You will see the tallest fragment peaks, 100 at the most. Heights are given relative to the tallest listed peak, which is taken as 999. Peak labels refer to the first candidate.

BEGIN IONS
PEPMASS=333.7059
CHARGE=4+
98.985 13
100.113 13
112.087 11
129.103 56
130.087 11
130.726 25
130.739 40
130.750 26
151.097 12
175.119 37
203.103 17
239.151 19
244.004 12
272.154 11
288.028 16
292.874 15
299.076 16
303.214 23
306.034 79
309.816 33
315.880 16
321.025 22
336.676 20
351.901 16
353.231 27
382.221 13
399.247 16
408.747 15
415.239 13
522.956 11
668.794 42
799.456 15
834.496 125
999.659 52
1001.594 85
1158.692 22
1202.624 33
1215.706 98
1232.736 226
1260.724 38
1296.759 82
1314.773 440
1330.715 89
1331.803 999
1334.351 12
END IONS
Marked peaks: 175.119 (y1); 303.214 (y2); 353.231 (y5(2+)); 834.496 (y6); 1232.736 (y9); 408.747 (y6-18(2+)); 1215.706 (y9-17); 239.151 (b2-17); 1331.803 (precursor); 112.087 (immonium R-17)
Possible identities:
  VRNKERFVKR 0.99
Modified residues: none
Precursor mass error: -0.1 ppm
Share of listed intensity explained: 52%
Bond coverage: 5 of 9
Order not fixed by the main ion series: R2-K4, R6-V8

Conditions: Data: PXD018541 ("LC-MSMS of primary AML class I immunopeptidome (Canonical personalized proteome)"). Taxonomy: Homo sapiens. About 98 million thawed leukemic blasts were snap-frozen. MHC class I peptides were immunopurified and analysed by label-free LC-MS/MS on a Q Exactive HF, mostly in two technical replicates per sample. Experimental condition: material: xenograft tumor from NSG mouse; clinical group: acute myeloid leukemia; extract: MHC class I peptides. The samples were not digested with a protease. The instrument was Q Exactive HF.